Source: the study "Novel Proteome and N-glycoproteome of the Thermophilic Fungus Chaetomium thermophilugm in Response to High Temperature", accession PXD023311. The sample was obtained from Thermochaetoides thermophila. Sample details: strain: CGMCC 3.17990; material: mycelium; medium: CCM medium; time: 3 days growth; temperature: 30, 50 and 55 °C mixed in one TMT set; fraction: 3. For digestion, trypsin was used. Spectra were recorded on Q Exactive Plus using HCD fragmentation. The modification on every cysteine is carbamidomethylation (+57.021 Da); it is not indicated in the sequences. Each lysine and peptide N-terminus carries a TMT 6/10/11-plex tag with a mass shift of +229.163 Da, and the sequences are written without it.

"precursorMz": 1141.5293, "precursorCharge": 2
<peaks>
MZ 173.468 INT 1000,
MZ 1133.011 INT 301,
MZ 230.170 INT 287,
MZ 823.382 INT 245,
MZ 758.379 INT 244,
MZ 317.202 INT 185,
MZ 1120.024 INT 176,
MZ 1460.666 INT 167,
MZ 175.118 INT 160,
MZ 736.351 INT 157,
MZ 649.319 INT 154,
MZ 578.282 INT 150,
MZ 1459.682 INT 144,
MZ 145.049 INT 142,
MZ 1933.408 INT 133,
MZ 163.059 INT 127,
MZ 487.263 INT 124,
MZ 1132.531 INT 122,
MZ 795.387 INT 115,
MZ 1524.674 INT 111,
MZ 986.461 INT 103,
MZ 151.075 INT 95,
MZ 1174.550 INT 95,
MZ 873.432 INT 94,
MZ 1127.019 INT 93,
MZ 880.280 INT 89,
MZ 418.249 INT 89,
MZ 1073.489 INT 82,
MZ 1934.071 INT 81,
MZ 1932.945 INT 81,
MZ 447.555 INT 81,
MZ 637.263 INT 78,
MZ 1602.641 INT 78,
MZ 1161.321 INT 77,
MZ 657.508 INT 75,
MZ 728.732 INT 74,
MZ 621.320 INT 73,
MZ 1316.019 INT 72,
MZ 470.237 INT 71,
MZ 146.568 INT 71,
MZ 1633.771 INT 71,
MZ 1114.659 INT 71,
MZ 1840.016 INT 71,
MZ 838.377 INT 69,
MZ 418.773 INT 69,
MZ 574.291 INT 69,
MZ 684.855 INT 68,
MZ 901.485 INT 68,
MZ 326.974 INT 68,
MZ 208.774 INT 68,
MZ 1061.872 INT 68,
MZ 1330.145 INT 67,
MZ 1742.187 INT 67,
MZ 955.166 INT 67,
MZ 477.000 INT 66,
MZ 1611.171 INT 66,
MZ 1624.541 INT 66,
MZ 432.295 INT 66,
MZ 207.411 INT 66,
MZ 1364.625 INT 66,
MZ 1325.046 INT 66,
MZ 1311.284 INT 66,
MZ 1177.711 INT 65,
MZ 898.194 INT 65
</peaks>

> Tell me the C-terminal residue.
It is arginine (R).

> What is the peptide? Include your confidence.
STCASSPTSTSNNPSSPSQR
Assignment confidence: confident
Other possibilities: n/a

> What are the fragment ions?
{"175.118": "y1", "230.170": "cleaved tag", "317.202": "b1", "418.249": "b2", "470.237": "y4-NH3", "487.263": "y4", "574.291": "y5", "578.282": "b3", "621.320": "a4", "649.319": "b4", "736.351": "b5", "758.379": "y7", "795.387": "a6", "823.382": "b6", "986.461": "y9", "1073.489": "y10", "1132.531": "p-H2O++", "1133.011": "p-NH3++", "1174.550": "y11", "1459.682": "y14", "1524.674": "b13"}

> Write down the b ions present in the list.
b1, b2, b3, b4, b5, b6 and b13.

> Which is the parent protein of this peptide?
DUF676 domain-containing protein (CTHT_0033670, G0S5U7, Chaetomium thermophilum), residues 848 to 867.